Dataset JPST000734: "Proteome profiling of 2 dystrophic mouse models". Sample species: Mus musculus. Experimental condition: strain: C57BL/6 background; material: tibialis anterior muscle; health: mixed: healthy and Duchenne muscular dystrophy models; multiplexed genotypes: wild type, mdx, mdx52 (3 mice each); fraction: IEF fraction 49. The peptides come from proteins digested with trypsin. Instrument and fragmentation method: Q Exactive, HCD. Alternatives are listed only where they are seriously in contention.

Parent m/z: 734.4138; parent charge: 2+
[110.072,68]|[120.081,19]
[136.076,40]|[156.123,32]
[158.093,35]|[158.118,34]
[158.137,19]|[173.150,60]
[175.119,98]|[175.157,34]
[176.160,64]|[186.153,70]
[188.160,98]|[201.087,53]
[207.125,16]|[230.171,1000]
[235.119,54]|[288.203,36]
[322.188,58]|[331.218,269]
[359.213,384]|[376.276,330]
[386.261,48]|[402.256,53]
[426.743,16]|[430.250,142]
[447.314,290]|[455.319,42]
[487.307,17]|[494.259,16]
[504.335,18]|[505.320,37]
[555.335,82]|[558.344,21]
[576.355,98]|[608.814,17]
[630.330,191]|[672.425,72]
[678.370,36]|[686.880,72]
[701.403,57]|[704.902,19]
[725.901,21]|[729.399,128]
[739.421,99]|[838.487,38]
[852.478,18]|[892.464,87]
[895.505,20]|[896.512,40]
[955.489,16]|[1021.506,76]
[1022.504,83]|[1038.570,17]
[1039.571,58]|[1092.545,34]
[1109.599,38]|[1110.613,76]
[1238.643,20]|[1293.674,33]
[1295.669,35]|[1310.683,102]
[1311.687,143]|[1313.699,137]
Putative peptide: (+229.16)-EAE(+14.02)GVYEAK(+229.16) (confidence 90%)
Formula: C60[13C]8H108N12[15N]2O21 | Share of listed intensity explained: 64% | Bond coverage: 8 of 8 | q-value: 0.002 | Precursor neutral mass: 1466.813 Da | Order taken from the database: none
Peak identities: imm. Y (136.076); int(E(+14.02)G) (201.087); cleaved tag (230.171); a1 (331.218); b1 (359.213); y1 (376.276); a2 (402.256); b2 (430.250); y2 (447.314); y3-H2O (558.344); y3 (576.355); b4 (630.330); a5 (701.403); parent-NH3++ (725.901); b5 (729.399); y4 (739.421); y5 (838.487); b6 (892.464); y6 (895.505); b7 (1021.506); b7 13C (1022.504); y7 (1038.570); b8 (1092.545); y8 (1109.599)